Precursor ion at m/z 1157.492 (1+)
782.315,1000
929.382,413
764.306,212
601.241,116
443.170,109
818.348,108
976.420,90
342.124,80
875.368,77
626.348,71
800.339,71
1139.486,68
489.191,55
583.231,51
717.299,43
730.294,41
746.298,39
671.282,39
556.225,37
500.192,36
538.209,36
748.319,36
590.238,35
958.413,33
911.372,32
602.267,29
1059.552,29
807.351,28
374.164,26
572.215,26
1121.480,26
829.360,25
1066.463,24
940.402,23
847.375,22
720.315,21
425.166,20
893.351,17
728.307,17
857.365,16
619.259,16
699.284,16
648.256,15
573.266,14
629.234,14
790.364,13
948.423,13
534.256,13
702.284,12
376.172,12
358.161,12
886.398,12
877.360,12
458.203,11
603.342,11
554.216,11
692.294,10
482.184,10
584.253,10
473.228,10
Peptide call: EVFPEDTGTY
Probability: 0.99
Also possible: n/a
Chemical formula: C52H72N10O20
Monoisotopic mass: 1156.4924 Da
Explained intensity: 79%
Backbone bonds with an ion: 8 of 9
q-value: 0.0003
Observed mass: 1156.485 Da
Annotation: 342.124 int. PED | 374.164 int. FPE | 376.172 b(3)+ | 443.170 int. PEDT | 473.228 b(4)+ | 489.191 int. FPED | 500.192 int. PEDTG | 538.209 y(5)-H2O+ | 556.225 y(5)+ | 584.253 b(5)-H2O+ | 601.241 int. PEDTGT | 602.267 b(5)+ | 699.284 b(6)-H2O+ | 717.299 b(6)+ | 764.306 y(7)-H2O+ | 782.315 y(7)+ | 790.364 a(7)+ | 800.339 b(7)-H2O+ | 818.348 b(7)+ | 847.375 a(8)+ | 857.365 b(8)-H2O+ | 875.368 b(8)+ | 911.372 y(8)-H2O+ | 929.382 y(8)+ | 948.423 a(9)+ | 958.413 b(9)-H2O+ | 976.420 b(9)+ | 1139.486 p-H2O+

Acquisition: Sample species: Homo sapiens. Conditions of this sample: material: pleural effusion cells; clinical group: epithelioid malignant pleural mesothelioma; extract: HLA class I peptides (W6/32 immunoprecipitation). These are peptides measured without any protease digest. What were the spectra measured on? Bruker Daltonics timsTOF series.